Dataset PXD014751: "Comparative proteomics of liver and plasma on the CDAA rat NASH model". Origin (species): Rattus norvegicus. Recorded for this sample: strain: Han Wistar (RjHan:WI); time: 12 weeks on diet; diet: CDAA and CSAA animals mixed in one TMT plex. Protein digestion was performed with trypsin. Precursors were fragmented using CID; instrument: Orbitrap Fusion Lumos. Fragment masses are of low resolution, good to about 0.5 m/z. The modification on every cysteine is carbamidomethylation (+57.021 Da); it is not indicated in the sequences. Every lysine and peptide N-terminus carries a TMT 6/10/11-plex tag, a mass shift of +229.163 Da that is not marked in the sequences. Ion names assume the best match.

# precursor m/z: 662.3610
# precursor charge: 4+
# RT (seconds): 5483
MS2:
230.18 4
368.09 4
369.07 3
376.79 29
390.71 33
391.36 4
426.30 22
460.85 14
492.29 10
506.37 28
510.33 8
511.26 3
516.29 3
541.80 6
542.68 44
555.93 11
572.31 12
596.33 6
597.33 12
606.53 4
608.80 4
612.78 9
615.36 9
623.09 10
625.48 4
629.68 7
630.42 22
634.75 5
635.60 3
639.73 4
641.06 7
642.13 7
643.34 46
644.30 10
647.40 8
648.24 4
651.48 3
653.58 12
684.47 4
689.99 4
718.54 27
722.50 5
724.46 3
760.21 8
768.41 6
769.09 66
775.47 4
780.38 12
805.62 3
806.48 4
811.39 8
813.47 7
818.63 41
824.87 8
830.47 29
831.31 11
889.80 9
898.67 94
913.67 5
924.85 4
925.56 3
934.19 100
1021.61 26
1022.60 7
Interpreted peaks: 596.33 is y6, 724.46 is y7 +Q, 811.39 is y8 +S, 1021.61 is y10 +PI, 689.99 is y11^2 +K, 718.54 is y12^2 +G, 769.09 is y13^2 +T, 818.63 is y14^2 +V, 898.67 is y15^2 +C, 934.19 is y16^2 +A, 623.09 is y16^3, 572.31 is b3 +DIN, 643.34 is b4 +A, 780.38 is b5 +H, 390.71 is b5^2, 426.30 is b6^2 +A, 506.37 is b7^2 +C, 555.93 is b8^2 +V, 813.47 is b11^2 +TGK, 542.68 is b11^3, 612.78 is b13^3 +PI, 615.36 is a4, 644.30 is b4 M+1, 1022.60 is y10 M+1
Proposed peptide: DINAHACVTGKPISQGGIHGR, probability 99%
Chemical formula: C107[13C]8H190N34[15N]2O33S
Precursor error: -2.9 ppm
Measured neutral mass: 2645.415 Da
Stretches of unproven order: D1-N3, P12-I13, G16-R21